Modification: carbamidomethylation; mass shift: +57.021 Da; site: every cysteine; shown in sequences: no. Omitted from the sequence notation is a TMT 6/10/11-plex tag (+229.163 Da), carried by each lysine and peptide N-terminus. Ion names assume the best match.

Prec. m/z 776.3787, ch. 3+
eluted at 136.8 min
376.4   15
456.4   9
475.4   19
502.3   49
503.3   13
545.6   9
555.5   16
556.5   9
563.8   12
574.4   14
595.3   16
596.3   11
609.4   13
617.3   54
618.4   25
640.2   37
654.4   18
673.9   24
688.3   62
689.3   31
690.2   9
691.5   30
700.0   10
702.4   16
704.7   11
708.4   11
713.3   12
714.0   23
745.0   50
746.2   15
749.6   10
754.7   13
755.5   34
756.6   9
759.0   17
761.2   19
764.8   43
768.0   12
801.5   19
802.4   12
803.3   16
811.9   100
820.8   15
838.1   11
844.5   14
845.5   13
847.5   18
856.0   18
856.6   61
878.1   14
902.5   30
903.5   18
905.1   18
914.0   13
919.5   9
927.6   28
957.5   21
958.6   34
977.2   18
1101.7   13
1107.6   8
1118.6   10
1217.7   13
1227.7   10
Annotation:
- y(4), 502.3
- y(5) +D, 617.3
- y(6) +A, 688.3
- y(7) +I, 801.5
- y(8) +T, 902.5
- y(12)²⁺, 654.4
- b(2) +LI, 456.4
- b(3) +V, 555.5
- b(6) +CGM(+15.99), 919.5
- b(8) +TS, 1107.6
- b(10)²⁺ +NG, 640.2
- b(13)²⁺ +FTI, 820.8
- b(14)²⁺ +A, 856.0
- y(4) iso1, 503.3
- y(5) iso1, 618.4
- y(6) iso1, 689.3
- y(7) iso1, 802.4
- y(8) iso1, 903.5
Candidate sequences:
1. LIVCGM(+15.99)TSNGFTIADPDDR - very high, 99%
Molecular formula: C95[13C]4H160N25[15N]O34S2
Precursor mass error: +0.3 ppm
Bond coverage: 11 of 18
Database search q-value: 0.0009
Species: Homo sapiens
Observed mass: 2326.114 Da
Stretches of unproven order: L1-I2, C4-M6, N9-G10, P16-R19

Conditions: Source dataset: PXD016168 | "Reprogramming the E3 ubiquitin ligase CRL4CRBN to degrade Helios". The sample under study is from Homo sapiens. The sample: run type: fraction series; strain: Jurkat; material: cells; health: T-cell acute lymphoblastic leukemia cell line; time: 4 hours; tmt channels: vehicle (DMSO) x3, ALV1 1 µM, ALV2 1 µM; fraction: 11. For digestion, trypsin was used. Instrument: Orbitrap Fusion Lumos (fragmentation by CID). Fragment masses are of low resolution, good to about 0.5 m/z.